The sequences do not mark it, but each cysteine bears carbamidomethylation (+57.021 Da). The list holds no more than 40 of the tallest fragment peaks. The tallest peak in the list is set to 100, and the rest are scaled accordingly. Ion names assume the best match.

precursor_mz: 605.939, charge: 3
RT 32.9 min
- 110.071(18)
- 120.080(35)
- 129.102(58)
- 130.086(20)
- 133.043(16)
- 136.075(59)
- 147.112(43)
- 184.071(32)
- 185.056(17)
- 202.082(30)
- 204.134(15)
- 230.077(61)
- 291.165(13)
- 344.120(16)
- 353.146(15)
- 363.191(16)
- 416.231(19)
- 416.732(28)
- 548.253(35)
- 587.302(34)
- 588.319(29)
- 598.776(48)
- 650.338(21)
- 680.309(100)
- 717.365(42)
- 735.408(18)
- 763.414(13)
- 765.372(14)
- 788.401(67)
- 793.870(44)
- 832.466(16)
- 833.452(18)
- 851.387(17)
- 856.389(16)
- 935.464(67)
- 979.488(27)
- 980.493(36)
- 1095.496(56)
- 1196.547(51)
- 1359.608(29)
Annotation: [(680.31, "y11++"), (788.40, "y7"), (935.46, "y8"), (230.08, "b2"), (136.08, "Y immonium"), (129.10, "y1-H2O"), (1095.50, "y9"), (1196.55, "y10"), (598.78, "y10++"), (793.87, "y14++"), (147.11, "y1"), (717.37, "y6"), (548.25, "y9++"), (120.08, "F immonium"), (202.08, "a2"), (588.32, "y5"), (1359.61, "y11"), (130.09, "y1-NH3"), (851.39, "y15++"), (133.04, "C(cam) immonium"), (344.12, "b4"), (204.13, "y2")]
First choice: NDGGIYTCFAENNRGK
Confidence: confident
Modifications: only the fixed ones; Calculated monoisotopic mass: 1814.8006 Da; Matched intensity: 72%; Bond coverage: 12 of 15; Neutral mass: 1814.795 Da; Residues whose order the peaks leave open: N12-R14

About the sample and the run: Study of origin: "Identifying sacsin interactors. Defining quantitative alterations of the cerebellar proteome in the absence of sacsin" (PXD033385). The study's record names Homo sapiens and Mus musculus. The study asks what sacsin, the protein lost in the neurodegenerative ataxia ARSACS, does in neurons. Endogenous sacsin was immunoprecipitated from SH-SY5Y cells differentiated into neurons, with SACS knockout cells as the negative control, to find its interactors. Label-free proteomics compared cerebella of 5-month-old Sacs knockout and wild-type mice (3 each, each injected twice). The sample: strain: C57BL/6; material: cerebellum; genotype: wild type; extract: whole tissue lysate (8 M urea); method: Orbitrap Exploris 480. Digestion protease: trypsin. MS2 fragmentation method: HCD.